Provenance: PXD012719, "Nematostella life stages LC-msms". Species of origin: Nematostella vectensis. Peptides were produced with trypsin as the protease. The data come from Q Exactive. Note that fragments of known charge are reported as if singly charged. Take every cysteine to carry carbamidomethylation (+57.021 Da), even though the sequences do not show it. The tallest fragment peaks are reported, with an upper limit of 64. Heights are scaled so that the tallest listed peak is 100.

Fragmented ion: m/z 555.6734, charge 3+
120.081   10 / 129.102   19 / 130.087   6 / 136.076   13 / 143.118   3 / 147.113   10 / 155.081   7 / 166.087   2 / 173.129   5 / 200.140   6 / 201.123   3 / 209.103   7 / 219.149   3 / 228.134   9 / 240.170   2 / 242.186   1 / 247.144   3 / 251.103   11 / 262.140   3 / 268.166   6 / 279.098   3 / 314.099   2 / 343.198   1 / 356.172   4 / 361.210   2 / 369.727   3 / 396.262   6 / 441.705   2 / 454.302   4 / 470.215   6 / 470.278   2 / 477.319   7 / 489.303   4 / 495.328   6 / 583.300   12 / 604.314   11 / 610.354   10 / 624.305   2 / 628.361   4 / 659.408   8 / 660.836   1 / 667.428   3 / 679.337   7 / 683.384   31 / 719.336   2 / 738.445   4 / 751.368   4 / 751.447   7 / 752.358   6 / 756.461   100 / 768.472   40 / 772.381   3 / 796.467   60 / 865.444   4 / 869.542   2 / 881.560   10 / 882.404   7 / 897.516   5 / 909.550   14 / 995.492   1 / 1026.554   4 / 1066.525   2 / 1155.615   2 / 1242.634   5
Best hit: LLRDQGIIPGIKVDK
Chance of being right: 0.99
Theoretical neutral mass: 1663.9985 Da
Precursor error: -0.1 ppm
Explained intensity: 65%
Cleavages seen: 8 of 14
Source protein: Fructose-bisphosphate aldolase (NEMVEDRAFT_v1g244812, A7SF13)
Residues: 94-108
Protein's organism: Nematostella vectensis
Neutral mass: 1663.998 Da
Stretches of unproven order: L1-G6, G10-I11
Ion assignments:
- 129.10: y1-H2O
- 130.09: y1-NH3
- 147.11: y1
- 155.08: internal PG
- 242.19: internal IK
- 262.14: y2
- 268.17: internal IPG
- 343.20: y3-H2O
- 361.21: y3
- 369.73: y7-H2O 2+
- 396.26: internal PGIK
- 489.30: y4
- 495.33: internal PGIKV
- 610.35: internal PGIKVD
- 659.41: y6
- 683.38: b6
- 738.45: y7-H2O
- 751.45: b14-NH3 2+
- 756.46: y7
- 768.47: a7
- 796.47: b7
- 869.54: y8
- 881.56: a8
- 909.55: b8